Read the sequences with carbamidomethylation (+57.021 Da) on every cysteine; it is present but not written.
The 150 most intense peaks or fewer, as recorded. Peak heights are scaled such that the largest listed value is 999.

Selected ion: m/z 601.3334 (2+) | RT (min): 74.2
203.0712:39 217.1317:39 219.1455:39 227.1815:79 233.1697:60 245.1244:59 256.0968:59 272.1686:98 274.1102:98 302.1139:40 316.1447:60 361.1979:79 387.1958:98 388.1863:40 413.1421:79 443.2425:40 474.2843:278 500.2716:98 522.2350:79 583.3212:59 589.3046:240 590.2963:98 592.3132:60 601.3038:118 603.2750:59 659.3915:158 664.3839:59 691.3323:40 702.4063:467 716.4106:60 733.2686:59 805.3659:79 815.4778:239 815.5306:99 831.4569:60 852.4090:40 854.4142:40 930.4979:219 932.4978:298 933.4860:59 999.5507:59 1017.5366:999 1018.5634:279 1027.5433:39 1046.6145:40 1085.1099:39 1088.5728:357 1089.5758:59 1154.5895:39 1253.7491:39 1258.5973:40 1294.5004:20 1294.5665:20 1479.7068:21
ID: LASDLLDWIR (near certain, 99%)
Formula: C55H88N14O16; Monoisotopic mass: 1200.6503 Da; Precursor mass error: +1.6 ppm; Share of listed intensity explained: 51%; Measured neutral mass: 1200.652 Da
Labelled peaks: 474.2843 -> y3, 589.3046 -> y4, 702.4063 -> y5, 815.4778 -> y6, 930.4979 -> y7, 1017.5366 -> y8, 1088.5728 -> y9, 500.2716 -> b5, 1027.5433 -> b9, 999.5507 -> a9, 302.1139 -> internal DW, 1089.5758 -> y9 isotope

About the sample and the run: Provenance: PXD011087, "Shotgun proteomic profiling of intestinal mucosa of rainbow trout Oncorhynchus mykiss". Species sampled: Oncorhynchus mykiss. Sample conditions: material: posterior intestinal mucosa; treatment: Yersinia ruckeri biotype 2 (A7959-11) bath exposure; time: 3 days post exposure; extract: FASP tryptic digest. The proteins had been digested by trypsin. Acquired on TripleTOF 5600.